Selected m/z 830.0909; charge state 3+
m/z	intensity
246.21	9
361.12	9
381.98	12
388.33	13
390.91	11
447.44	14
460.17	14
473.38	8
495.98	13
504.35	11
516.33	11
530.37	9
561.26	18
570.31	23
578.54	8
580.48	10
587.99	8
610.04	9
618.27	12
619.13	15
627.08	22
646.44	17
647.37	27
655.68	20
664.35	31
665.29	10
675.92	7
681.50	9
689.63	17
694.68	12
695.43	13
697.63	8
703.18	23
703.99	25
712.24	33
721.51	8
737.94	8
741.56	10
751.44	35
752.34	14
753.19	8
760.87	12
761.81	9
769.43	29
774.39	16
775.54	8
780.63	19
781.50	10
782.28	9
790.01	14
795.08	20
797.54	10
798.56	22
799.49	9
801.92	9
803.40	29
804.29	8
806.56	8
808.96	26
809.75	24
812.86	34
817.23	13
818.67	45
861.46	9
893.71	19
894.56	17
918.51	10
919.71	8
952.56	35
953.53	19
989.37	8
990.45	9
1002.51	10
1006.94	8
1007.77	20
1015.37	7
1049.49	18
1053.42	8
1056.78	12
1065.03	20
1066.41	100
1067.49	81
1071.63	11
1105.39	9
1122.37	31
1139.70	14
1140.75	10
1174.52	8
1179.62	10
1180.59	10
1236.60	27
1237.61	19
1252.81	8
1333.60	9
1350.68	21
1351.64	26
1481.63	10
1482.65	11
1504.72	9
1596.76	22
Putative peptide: FVTK[+304.2071]INMNGINNSSGM[+15.9949]VDAR
Certainty: 0.99
Modified residues: a TMTpro tag on K4 and oxidation on M16
Formula: C98[13C]7H175N29[15N]2O34S2
Theoretical neutral mass: 2487.2535 Da
Matched intensity: 47%
From protein: Ubiquitin-conjugating enzyme E2 variant 2 (UBE2V2, Q15819)
Position in protein: 82-101
Measured neutral mass: 2487.251 Da
Order taken from the database: F1-K4, N12-S13, G15-M16, A19-R20
Peaks accounted for: 246.21: y2 +AR, 361.12: y3 +D, 460.17: y4 +V, 664.35: y6 +GM[+15.9949], 751.44: y7 +S, 952.56: y9 +NS, 1066.41: y10 +N, 1179.62: y11 +I, 1236.60: y12 +G, 619.13: y12(2+), 1350.68: y13 +N, 675.92: y13(2+), 1481.63: y14 +M, 741.56: y14(2+), 798.56: y15(2+) +N, 780.63: b4, 390.91: b4(2+), 893.71: b5 +I, 447.44: b5(2+), 1007.77: b6 +N, 504.35: b6(2+), 1252.81: b8 +MN, 627.08: b8(2+), 655.68: b9(2+) +G, 712.24: b10(2+) +I, 1015.37: b16(2+), 1122.37: b18(2+) +VD, 647.37: y6-17, 1049.49: y10-17, 1333.60: y13-17, 665.29: y6 M+1, 752.34: y7 M+1, 781.50: b4 M+1, 953.53: y9 M+1, 1067.49: y10 M+1, 1237.61: y12 M+1, 1482.65: y14 M+1

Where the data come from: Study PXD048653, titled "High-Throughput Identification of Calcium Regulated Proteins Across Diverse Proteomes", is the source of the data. The sample was prepared from Homo sapiens. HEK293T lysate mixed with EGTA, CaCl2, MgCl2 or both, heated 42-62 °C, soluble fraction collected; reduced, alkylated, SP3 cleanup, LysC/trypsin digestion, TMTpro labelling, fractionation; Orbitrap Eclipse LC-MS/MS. Conditions of this sample: strain: HEK293T; material: cell lysate, soluble fraction after heating; treatment: thermal gradient 42-62 °C (PISA); fraction: 2. For digestion, trypsin was used. Acquisition: CID on Orbitrap Eclipse. Expect fragment mass errors of up to 0.5 m/z.